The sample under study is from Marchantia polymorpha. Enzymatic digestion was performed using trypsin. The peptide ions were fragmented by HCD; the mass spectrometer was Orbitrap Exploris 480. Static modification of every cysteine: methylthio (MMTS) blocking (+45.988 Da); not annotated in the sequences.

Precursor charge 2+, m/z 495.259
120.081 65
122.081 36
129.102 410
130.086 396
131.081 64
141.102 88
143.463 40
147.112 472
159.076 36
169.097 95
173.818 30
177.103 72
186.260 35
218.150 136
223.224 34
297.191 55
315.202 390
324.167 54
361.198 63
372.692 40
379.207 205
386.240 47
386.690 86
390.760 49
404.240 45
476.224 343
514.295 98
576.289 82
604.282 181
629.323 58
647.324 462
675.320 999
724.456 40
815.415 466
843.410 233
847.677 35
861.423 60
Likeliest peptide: GFRN(+0.98)GAAPAK, 0.99
Mods: deamidation on N4; Elemental formula: C43H68N14O13; Matched intensity: 87%; Bond coverage: 6 of 9; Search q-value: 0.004; Protein: CASP-like protein 1U1 (P0DH83); Location: 16-25; Taxon: Marchantia polymorpha; Residues the ladder does not order: G1-R3, G5-A6
Fragment ions:
120.081: immonium F
129.102: y1-H2O
130.086: y1-NH3
141.102: int(AP-CO)
147.112: y1
169.097: int(AP)
177.103: a2
218.150: y2
297.191: y3-H2O
315.202: y3
361.198: b3
386.240: y4
386.690: b8²⁺
476.224: b4
514.295: y6
576.289: a6
604.282: b6
629.323: y7
647.324: a7
675.320: b7
815.415: a9
843.410: b9